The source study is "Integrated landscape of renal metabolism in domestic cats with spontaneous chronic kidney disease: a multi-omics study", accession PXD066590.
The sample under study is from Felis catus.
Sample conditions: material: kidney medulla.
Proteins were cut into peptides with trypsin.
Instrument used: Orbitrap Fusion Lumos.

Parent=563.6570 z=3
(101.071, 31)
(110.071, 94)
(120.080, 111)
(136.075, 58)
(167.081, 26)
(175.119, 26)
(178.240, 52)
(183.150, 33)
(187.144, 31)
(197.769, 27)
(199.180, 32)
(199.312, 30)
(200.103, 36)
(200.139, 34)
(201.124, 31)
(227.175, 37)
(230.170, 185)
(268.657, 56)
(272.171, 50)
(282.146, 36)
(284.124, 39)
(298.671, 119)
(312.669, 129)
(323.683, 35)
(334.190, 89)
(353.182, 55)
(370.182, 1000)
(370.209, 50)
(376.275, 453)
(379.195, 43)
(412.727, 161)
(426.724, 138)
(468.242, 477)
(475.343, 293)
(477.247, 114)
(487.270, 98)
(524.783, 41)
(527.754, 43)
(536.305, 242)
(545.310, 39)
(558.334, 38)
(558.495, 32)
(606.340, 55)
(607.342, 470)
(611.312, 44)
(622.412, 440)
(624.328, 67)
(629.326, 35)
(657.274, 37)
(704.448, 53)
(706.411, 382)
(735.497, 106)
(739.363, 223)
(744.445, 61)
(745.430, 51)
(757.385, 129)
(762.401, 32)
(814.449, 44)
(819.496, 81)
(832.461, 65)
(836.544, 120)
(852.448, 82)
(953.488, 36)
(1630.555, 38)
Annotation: a1 at 101.071; a2 at 200.139; cleaved tag at 230.170; y2++ at 268.657; b3-NH3 at 282.146; b4-NH3 at 353.182; b4 at 370.209; y1 at 376.275; y2 at 536.305; y3 at 607.342; b7-H2O at 611.312; b7 at 629.326; y4 at 706.411; b8 at 757.385; y5 at 819.496
ID: QVAASTAQLLVAC(+57.02)K(+229.16) (firm, 99%)
Molecular formula: C70[13C]4H130N19[15N]O22S; Error: -0.1 ppm; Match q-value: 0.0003; Measured neutral mass: 1687.949 Da; Residues the ladder does not order: Q1-A4, S5-A7